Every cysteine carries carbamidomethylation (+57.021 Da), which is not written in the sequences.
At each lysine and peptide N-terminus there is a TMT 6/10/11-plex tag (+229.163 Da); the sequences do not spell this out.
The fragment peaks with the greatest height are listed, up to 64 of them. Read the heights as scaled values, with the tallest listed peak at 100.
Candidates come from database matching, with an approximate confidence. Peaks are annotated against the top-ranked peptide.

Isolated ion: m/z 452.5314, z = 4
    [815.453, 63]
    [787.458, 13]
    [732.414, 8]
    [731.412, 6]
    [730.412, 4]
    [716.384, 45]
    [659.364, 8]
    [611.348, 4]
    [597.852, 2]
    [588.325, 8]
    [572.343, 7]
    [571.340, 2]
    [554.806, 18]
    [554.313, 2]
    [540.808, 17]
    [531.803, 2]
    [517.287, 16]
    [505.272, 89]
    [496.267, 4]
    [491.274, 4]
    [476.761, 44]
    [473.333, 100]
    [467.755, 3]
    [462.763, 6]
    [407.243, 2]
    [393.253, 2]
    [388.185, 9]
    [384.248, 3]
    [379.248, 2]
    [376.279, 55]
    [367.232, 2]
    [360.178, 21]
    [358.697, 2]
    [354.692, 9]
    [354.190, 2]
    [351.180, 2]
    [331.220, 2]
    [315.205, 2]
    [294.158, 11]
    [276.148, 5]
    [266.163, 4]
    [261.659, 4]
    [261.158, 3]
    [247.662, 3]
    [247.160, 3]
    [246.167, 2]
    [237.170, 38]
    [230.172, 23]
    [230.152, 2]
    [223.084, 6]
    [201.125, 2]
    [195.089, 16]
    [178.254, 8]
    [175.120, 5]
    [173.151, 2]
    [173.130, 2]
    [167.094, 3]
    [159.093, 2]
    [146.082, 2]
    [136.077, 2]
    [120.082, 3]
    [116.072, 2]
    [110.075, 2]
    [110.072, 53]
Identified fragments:
- 376.279: y1
- 473.333: y2
- 237.170: y2++
- 331.220: b1
- 517.287: b3
- 588.325: b4
- 659.364: b5
- 716.384: b6
- 815.453: b7
- 476.761: b8++
- 505.272: b9++
- 554.806: b10++
- 611.348: b11++
- 384.248: b2-H2O
- 467.755: b8-H2O++
- 496.267: b9-H2O++
- 787.458: a7
- 167.094: int. HG-CO
- 195.089: int. HG
- 294.158: int. GVH
- 351.180: int. GVHG
- 407.243: int. HGVI
- 110.072: imm H
- 230.172: whole tag
Rank 1: TADAAGVHGVIIPK, 99%
Modifications: only the fixed ones | Chemical formula: C76[13C]8H141N19[15N]2O22 | Theoretical neutral mass: 1806.0769 Da | Precursor error: +10.8 ppm | Protein match: RNA methyltransferase, TrmH family, group 3 (Dhaf_0401, B8G1U5) | Position in protein: 116-129 | Organism: Desulfitobacterium hafniense | Neutral mass: 1806.096 Da

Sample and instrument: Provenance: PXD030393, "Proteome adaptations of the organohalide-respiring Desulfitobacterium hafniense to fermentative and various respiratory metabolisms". Sample origin: Desulfitobacterium hafniense DCB-2. Sample conditions: strain: DCB-2; material: cells; extract: OFF-Gel peptide fraction; fraction: 09. Digestion was done with trypsin. Spectra were acquired by HCD fragmentation; the instrument was Orbitrap Fusion Lumos.